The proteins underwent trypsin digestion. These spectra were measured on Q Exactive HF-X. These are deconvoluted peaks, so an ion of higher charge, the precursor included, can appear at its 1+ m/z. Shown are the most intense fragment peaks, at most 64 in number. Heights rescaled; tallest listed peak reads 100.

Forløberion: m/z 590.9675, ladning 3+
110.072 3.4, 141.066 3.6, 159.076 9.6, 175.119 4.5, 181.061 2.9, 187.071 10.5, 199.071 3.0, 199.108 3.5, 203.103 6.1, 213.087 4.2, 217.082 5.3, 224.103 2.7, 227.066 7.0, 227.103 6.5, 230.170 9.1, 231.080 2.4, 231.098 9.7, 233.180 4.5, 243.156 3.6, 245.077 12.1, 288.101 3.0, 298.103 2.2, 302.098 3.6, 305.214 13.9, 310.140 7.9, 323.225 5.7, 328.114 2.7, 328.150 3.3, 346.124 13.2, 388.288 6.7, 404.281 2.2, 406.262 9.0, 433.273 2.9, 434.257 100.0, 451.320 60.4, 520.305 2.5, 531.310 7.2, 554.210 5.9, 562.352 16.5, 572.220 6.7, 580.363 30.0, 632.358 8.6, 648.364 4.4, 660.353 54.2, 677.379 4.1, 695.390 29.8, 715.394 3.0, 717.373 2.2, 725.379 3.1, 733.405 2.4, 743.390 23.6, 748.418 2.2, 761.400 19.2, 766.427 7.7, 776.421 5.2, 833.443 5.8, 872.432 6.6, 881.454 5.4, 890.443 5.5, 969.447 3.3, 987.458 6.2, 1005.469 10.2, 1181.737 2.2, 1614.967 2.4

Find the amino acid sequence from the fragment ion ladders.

At charge 3+, a precursor m/z of 590.9675 gives a neutral mass of 1769.881 Da.

y-ion series, C-terminus onward, starting at 19.018 (water plus a proton):
y1 451.320: +432.302 = K(+304.21)
y2 580.363: +129.043 = E
y3 695.390: +115.027 = D
y4 766.427: +71.037 = A
y5 881.454: +115.027 = D
Step from the last y ion to MH+: 889.43 = an unassigned stretch

The b ions, taken from the N-terminus, build up from a proton (1.007):
b1 434.257: +433.250 = E with the terminal +304.21
b2 531.310: +97.053 = P
b3 660.353: +129.043 = E
b4 761.400: +101.047 = T
b5 890.443: +129.043 = E
b6 1005.469: +115.026 = D

Assigned peptide [+304.2071]-EPETEDADEK[+304.2071], theoretical mass 1769.882 Da.

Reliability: confident, 99%
Ions assigned: 159.076 internal-DA-CO; 187.071 internal-DA; 199.108 internal-PE-CO; 203.103 internal-ET-CO; 213.087 internal-ET-H2O; 217.082 internal-ED-CO; 227.066 internal-ED-H2O; 227.103 internal-PE; 231.098 internal-ET; 245.077 internal-ED; 302.098 internal-DAD; 305.214 intact tag; 310.140 internal-PET-H2O; 328.114 internal-TED-H2O; 328.150 internal-PET; 346.124 internal-TED; 406.262 a1; 434.257 b1; 451.320 y1; 531.310 b2; 562.352 y2-H2O; 572.220 internal-PETED; 580.363 y2; 632.358 a3; 660.353 b3; 677.379 y3-H2O; 695.390 y3; 733.405 a4; 743.390 b4-H2O; 748.418 y4-H2O; 761.400 b4; 766.427 y4; 872.432 b5-H2O; 881.454 y5; 890.443 b5; 987.458 b6-H2O; 1005.469 b6